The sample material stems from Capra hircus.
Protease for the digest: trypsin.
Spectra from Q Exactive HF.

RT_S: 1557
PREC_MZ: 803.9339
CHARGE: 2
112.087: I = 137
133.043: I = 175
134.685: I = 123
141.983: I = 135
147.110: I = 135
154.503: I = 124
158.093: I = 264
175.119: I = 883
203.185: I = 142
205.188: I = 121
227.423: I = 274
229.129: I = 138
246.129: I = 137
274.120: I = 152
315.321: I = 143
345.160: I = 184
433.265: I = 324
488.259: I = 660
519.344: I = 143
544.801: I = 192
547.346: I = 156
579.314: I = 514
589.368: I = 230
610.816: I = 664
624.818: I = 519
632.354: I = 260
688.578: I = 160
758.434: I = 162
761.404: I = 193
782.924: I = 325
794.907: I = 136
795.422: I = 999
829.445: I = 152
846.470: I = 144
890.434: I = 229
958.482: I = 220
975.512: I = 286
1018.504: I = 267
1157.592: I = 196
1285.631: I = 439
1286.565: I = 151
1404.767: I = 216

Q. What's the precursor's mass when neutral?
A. The expression (m/z − 1.00728) × 2 evaluates to 1605.853 Da.

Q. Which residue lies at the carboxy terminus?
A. It is arginine (R).

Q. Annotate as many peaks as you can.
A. 112.087: R-NH3 immonium, 133.043: C(cam) immonium, 158.093: y1-NH3, 175.119: y1, 229.129: y2-NH3, 274.120: internal LC[Carbamidomethyl], 345.160: internal C[Carbamidomethyl]LA, 433.265: b1, 488.259: b5^2, 544.801: b6^2, 589.368: b2, 624.818: b7^2, 632.354: y5, 761.404: y6, 795.422: prec-NH3^2, 829.445: b4-NH3, 846.470: b4, 890.434: y7, 958.482: b5-NH3, 975.512: b5, 1018.504: y8

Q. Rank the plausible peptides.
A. [iTRAQ8plex]-QRQEELC[Carbamidomethyl]LAR
Assignment confidence: confident, 99%

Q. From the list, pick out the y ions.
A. y1, y5, y6, y7 and y8.

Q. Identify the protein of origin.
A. Plasma retinol-binding protein (A0A8C2S5R5), residues 260 to 269 (not unique: other genes encoding it, 6).

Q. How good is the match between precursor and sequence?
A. The error is -1.9 ppm relative to the theoretical m/z of 803.9355.

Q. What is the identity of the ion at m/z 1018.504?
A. Ion y8 is the peak at m/z 1018.504: the last 8 residues (QEELCLAR), charge 1+.